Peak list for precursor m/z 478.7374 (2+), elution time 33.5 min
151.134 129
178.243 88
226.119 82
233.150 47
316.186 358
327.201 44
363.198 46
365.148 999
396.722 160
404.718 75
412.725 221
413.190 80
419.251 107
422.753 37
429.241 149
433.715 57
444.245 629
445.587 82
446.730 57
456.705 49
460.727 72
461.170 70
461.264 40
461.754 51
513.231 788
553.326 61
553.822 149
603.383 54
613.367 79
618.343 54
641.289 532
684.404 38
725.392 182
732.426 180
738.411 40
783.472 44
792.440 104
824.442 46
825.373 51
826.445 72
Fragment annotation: 316.186 -> y3; 444.245 -> y4; 513.231 -> b5; 641.289 -> b6; 825.373 -> b8
Assignment: SPQAEQPSL
Confidence in the match: probable
Modified residues: none
Molecular formula: C40H65N11O16
Calculated monoisotopic mass: 955.4611 Da
Matched intensity: 38%
Backbone bonds with an ion: 3 of 8
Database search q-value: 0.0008
Protein's organism: Homo sapiens
Measured neutral mass: 955.460 Da

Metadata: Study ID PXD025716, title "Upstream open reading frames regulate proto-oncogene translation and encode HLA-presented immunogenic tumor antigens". The sample comes from Homo sapiens. Conditions of this sample: material: CD34-enriched hematopoietic progenitor cells from mobilized blood; clinical group: benign (no hematological malignancy); extract: HLA class I peptides (W6/32 immunoaffinity); method: nano-LC-MS/MS, Orbitrap Fusion Lumos, CID, positive. Proteolytic digestion was not part of the sample preparation. Which fragmentation method? CID.